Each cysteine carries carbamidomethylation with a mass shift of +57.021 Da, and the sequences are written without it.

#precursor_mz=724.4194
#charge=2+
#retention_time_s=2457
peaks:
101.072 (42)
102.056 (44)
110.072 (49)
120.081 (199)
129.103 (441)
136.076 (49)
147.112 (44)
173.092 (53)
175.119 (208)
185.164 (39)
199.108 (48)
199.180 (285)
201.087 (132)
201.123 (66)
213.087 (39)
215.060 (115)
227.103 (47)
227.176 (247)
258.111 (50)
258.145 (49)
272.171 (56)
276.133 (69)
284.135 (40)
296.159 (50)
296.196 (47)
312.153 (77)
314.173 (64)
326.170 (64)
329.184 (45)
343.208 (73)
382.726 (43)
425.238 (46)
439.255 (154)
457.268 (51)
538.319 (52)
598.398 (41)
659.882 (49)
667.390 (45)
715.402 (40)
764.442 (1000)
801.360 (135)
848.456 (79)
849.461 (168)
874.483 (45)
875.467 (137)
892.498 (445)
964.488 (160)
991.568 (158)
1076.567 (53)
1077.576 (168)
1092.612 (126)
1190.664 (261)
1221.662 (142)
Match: ILETVQPPQVAPR
Certainty: 99%
Alternatives: none
Theoretical neutral mass: 1446.8195 Da; Matched intensity: 54%; Backbone bonds with an ion: 9 of 12; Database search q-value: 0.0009; Source protein: Probable transcriptional regulatory protein (FRAAL2159, Q0RNS8); Residues: 324-336; Taxon: Frankia alni; Precursor neutral mass: 1446.824 Da; Order taken from the database: P8-V10
Fragment annotation:
y1 175.119
y2 272.171
y3 343.208
y6 667.390
y7 764.442
y7++ 382.726
y8 892.498
y9 991.568
y10 1092.612
y11 1221.662
b2 227.176
b4 457.268
y8-NH3 875.467
b4-H2O 439.255
b5-H2O 538.319
a2 199.180
precursor-H2O++ 715.402
internal-TV 201.123
internal-TVQ 329.184
immonium Q 101.072
immonium E 102.056

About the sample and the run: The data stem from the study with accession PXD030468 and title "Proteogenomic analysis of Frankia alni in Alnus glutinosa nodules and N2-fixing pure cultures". The sample was taken from Frankia alni. Conditions of this sample: strain: ACN14a. enzyme=trypsin. These spectra were measured on Q Exactive HF.